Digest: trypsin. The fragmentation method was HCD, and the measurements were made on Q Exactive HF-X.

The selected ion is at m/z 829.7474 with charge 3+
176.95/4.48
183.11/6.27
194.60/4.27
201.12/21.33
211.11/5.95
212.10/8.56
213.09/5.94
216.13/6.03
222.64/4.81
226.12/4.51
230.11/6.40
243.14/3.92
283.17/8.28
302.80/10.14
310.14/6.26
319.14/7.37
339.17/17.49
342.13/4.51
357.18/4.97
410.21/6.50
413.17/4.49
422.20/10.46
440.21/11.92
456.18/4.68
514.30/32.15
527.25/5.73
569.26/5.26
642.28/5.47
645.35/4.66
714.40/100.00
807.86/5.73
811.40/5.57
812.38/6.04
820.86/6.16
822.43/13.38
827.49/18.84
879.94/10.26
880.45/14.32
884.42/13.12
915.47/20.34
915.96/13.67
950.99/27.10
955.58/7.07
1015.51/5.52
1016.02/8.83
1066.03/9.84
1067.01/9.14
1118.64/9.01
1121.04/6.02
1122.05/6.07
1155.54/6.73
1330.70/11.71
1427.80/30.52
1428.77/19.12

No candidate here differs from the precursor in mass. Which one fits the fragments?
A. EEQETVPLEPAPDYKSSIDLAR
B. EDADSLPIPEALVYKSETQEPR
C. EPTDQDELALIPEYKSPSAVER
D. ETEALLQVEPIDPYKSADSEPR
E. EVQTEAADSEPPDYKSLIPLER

Candidate E, EVQTEAADSEPPDYKSLIPLER.

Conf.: 0.99
Identified fragments: 714.40 [y12++] | 514.30 [y4] | 1427.80 [y12] | 950.99 [y17++] | 201.12 [a2] | 915.47 [y16++] | 827.49 [y7] | 339.17 [b3-H2O] | 880.45 [y15++ isotope] | 822.43 [y14++] | 440.21 [b4-H2O] | 879.94 [y15++] | 1066.03 [y19++] | 1118.64 [y9] | 212.10 [internal QT-H2O] | 955.58 [y8] | 230.11 [internal QT] | 310.14 [internal PPD] | 216.13 [internal KS] | 1121.04 [y20-H2O++] | 211.11 [b2-H2O] | 213.09 [internal PD] | 1015.51 [y18++] | 569.26 [b5-H2O] | 357.18 [b3]